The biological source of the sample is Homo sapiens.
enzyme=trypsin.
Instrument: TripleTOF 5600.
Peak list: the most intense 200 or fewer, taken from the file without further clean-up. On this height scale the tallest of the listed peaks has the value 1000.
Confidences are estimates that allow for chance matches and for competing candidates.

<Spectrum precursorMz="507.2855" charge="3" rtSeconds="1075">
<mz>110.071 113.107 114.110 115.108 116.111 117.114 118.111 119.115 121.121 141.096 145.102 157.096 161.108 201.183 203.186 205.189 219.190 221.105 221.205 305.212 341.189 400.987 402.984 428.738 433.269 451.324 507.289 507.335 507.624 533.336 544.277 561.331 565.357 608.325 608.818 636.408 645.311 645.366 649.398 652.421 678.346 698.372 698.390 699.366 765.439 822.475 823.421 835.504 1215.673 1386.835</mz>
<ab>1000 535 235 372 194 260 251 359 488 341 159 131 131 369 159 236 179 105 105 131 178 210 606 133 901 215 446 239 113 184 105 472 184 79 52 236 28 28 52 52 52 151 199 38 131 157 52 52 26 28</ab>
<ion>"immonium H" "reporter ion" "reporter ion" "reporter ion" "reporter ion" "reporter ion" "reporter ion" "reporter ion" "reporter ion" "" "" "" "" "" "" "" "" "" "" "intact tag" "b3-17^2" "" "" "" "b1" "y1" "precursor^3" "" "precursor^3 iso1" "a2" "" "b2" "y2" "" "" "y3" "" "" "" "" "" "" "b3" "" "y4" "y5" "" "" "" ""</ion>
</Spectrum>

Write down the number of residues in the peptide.
Residues: 8.

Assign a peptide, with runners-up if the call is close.
[iTRAQ8plex]-QQHGEANK[iTRAQ8plex]
Confidence in the match: 0.99

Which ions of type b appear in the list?
b1, b2 and b3.

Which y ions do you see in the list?
y1, y2, y3, y4 and y5.